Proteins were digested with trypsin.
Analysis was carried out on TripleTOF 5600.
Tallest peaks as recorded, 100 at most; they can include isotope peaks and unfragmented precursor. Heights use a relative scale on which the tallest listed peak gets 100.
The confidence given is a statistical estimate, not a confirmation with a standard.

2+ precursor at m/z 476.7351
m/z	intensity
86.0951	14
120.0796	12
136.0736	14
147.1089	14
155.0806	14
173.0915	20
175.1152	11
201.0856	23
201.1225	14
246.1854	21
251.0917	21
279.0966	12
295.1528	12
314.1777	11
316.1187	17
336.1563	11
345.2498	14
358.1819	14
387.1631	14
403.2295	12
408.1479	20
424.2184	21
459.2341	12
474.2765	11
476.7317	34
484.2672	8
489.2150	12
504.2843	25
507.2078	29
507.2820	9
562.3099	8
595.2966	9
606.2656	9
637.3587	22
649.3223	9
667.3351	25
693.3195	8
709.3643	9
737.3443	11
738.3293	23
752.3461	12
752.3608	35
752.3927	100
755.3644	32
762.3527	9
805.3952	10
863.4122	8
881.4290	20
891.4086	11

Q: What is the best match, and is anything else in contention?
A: AEDYEVVK
Conf.: 0.95

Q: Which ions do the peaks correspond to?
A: y2 (246.19); y3 (345.25); y5 (637.36); y6 (752.39); y7 (881.43); b2 (201.09); b3 (316.12); y7-H2O (863.41); a2 (173.09); int DYEV (507.21); Y immonium (136.07)

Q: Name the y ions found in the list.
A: y2, y3, y5, y6 and y7.

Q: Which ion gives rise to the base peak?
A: Ion: y6. m/z: 752.3927. Corresponds to the last 6 residues (DYEVVK), charge 1+.